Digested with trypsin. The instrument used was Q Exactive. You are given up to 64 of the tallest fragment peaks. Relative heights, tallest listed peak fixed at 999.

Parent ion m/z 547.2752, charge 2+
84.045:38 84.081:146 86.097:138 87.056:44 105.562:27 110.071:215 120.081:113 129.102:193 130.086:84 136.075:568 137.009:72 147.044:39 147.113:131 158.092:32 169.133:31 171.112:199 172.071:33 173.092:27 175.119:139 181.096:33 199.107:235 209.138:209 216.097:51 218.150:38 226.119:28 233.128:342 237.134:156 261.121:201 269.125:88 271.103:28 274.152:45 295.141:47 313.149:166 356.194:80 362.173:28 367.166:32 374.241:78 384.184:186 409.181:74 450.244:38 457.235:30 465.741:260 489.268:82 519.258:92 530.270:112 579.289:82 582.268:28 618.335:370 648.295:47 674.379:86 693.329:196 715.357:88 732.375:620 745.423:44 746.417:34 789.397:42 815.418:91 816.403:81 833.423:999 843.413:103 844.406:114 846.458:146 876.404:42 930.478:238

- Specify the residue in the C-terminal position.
  R = arginine.

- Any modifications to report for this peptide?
  Nope.

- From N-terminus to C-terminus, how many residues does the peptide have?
  It contains 10 residues.

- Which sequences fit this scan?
  YPTNAPGAFR (high, 99%)

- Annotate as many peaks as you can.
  [(87.056, "N immonium"), (120.081, "F immonium"), (136.075, "Y immonium"), (158.092, "y1-NH3"), (171.112, "internal PT-CO"), (175.119, "y1"), (181.096, "internal PT-H2O"), (199.107, "internal PT"), (216.097, "internal TN"), (226.119, "internal APG"), (233.128, "a2"), (261.121, "b2"), (274.152, "y5 2+"), (295.141, "internal PTN-H2O"), (313.149, "internal PTN"), (362.173, "b3"), (384.184, "internal PTNA"), (450.244, "y4"), (457.235, "y9-NH3 2+"), (465.741, "y9 2+"), (530.270, "y5-NH3"), (618.335, "y6"), (715.357, "y7-NH3"), (732.375, "y7"), (815.418, "y8-H2O"), (816.403, "y8-NH3"), (833.423, "y8"), (930.478, "y9")]
Likely co-fragmented peptide: HVGDLGNVTAGKDGVAK [z=3] - y1 147.113, y2 218.150, b2 237.134, y4 374.241, b4 409.181, y5 489.268, b6 579.289, y7 674.379, b7 693.329, y8 745.423